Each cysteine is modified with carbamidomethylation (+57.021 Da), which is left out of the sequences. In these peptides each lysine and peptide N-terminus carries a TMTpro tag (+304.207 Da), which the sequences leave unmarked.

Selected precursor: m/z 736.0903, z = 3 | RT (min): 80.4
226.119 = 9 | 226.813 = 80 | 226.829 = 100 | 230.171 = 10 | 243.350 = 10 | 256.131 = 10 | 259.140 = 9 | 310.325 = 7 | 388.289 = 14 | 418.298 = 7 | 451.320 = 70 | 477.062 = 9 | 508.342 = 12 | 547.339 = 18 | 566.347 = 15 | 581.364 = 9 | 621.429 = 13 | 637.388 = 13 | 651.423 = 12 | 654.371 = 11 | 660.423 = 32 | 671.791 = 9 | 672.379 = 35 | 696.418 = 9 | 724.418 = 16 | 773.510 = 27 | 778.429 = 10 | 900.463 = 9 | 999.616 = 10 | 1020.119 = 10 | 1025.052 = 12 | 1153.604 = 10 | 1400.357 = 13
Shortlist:
1. LELLPGAINEQSADK [high, 99%]
Formula: C85[13C]14H166N20[15N]4O31
Theoretical neutral mass: 2205.2502 Da
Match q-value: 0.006
Species: Bdellovibrio bacteriovorus
Residues whose order the peaks leave open: P5-Q11
Annotated peaks: int(PGA) at 226.119, b1 at 418.298, y1 at 451.320, b2 at 547.339, y2 at 566.347, y3 at 637.388, b3 at 660.423, y4 at 724.418, b4 at 773.510

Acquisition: Species of origin: Bdellovibrio bacteriovorus HD100. Experimental condition: strain: HD100 and K-12 MG1655; material: cell pellet; genotype: wild type; medium: Ca/HEPES buffer. Peptides were generated by digestion with trypsin. Instrument | Orbitrap Fusion Lumos.